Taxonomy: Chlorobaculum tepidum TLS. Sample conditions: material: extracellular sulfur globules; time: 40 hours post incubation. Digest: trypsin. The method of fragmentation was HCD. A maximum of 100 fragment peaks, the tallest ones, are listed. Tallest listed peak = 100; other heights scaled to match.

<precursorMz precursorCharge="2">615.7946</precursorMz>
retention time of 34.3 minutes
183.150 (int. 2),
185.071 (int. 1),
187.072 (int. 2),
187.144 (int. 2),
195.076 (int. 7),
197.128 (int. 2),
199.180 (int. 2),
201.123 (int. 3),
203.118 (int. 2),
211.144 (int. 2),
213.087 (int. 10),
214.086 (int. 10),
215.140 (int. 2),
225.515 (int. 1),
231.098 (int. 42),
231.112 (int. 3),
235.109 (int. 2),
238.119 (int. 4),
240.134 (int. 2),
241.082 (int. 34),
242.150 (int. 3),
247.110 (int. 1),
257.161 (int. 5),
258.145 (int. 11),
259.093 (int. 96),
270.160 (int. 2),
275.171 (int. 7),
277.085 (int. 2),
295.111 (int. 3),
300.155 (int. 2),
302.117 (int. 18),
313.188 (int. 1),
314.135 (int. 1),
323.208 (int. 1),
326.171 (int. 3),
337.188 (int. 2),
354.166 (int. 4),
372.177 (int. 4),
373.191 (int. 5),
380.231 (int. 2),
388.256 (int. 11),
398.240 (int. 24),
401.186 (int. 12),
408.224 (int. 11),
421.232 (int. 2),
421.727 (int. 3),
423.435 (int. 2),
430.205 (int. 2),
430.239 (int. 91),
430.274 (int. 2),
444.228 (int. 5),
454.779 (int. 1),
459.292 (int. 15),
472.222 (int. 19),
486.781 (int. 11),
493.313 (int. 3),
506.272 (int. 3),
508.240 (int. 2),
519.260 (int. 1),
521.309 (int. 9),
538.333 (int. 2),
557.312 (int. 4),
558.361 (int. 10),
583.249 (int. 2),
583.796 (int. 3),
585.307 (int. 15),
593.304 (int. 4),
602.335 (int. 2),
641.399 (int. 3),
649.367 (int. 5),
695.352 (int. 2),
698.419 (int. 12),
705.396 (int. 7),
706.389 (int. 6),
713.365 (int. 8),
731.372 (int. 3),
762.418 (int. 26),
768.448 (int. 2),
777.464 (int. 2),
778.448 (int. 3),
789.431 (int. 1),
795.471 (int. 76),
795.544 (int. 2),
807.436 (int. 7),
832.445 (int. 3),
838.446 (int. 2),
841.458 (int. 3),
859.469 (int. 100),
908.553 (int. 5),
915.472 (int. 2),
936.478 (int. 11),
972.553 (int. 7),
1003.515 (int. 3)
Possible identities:
- FM[Oxidation]ETLSPYAR (0.90)
Modifications: oxidation on M2 | Formula: C55H83N13O17S | Calculated monoisotopic mass: 1229.5751 Da | Error: -0.3 ppm | Backbone bonds with an ion: 5 of 9 | Protein: UvrABC system protein A (uvrA1, Q8KBU3) | Residues: 55-64 | Neutral mass: 1229.575 Da | Residues the ladder does not order: F1-M2, P7-R10
Marked peaks:
mz,ion
506.272,y_4
593.304,y_5
706.389,y_6
807.436,y_7
936.478,y_8
295.111,b_2
789.431,y_7-H2O
231.112,b_2-CH4SO
583.796,p-CH4SO 2+
Probable second peptide in the scan: EELPGM[Oxidation]VALQK, 2+, precursor 615.82. Ions: b_2 259.093, y_2 275.171, b_3 372.177, y_3 388.256, y_4 459.292, y_5 558.361, y_6 705.396, y_7 762.418, y_8 859.469, y_9 972.553